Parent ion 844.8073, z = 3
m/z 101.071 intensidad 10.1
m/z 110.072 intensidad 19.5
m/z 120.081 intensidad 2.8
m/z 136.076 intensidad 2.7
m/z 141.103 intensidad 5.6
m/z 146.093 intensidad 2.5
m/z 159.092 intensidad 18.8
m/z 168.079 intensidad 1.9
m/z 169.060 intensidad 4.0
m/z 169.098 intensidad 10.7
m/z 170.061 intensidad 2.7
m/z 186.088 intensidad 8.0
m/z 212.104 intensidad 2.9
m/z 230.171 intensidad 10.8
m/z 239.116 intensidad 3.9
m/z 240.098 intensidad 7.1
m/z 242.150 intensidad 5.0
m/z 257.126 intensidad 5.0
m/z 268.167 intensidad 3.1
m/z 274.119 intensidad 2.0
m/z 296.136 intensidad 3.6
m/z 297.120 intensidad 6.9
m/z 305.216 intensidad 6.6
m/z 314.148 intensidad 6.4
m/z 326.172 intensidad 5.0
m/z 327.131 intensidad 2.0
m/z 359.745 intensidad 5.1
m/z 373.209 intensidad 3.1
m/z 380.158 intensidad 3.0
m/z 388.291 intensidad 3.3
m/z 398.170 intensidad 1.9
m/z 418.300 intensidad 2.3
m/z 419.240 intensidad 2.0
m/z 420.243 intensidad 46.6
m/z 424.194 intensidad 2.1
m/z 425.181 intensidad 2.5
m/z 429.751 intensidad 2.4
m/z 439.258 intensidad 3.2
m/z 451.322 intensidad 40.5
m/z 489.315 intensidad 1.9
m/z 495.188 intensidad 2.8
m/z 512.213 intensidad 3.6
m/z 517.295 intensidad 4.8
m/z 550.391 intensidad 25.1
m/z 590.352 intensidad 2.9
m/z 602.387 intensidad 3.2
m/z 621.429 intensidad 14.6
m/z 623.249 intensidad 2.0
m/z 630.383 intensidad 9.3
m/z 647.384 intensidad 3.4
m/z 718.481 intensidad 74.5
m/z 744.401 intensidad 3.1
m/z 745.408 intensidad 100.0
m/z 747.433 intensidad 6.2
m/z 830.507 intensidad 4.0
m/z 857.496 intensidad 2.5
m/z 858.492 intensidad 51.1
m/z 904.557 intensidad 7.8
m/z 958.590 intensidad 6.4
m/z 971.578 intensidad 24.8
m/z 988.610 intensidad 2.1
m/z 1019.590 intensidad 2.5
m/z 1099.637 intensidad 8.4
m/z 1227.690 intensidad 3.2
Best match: [TMTpro]-DPLDIIQQGQTDWPAVK[TMTpro]
Estimated confidence: 99%
Formula: C102[13C]14H184N24[15N]4O34 | Calculated monoisotopic mass: 2531.3881 Da | Intensity explained: 79% | Bond coverage: 14 of 16 | From protein: Teneurin-2 (Tenm2, Q9WTS5) | Protein positions: 874-890 | Measured neutral mass: 2531.400 Da | Residues whose order the peaks leave open: G9-T11
Peaks accounted for:
ion	m/z
imm(Q)	101.071
PA-28 internal	141.103
imm(W)	159.092
PA internal	169.098
QG internal	186.088
IQ internal	242.150
QQ internal	257.126
PAV internal	268.167
cleaved tag	305.216
QQG internal	314.148
PLD internal	326.172
y(4)^2+	359.745
b(1)	420.243
PLDI internal	439.258
y(1)	451.322
b(2)	517.295
y(2)	550.391
a(3)	602.387
y(3)	621.429
b(3)	630.383
y(4)	718.481
b(4)	745.408
b(5)	858.492
y(5)	904.557
b(6)	971.578
y(6)	1019.590
b(7)	1099.637
b(8)	1227.690

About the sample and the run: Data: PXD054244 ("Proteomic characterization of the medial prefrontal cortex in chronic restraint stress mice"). Species of origin: Mus musculus. Experimental condition: material: medial prefrontal cortex. Proteolytic enzyme: trypsin. Instrument used: Orbitrap Fusion Lumos.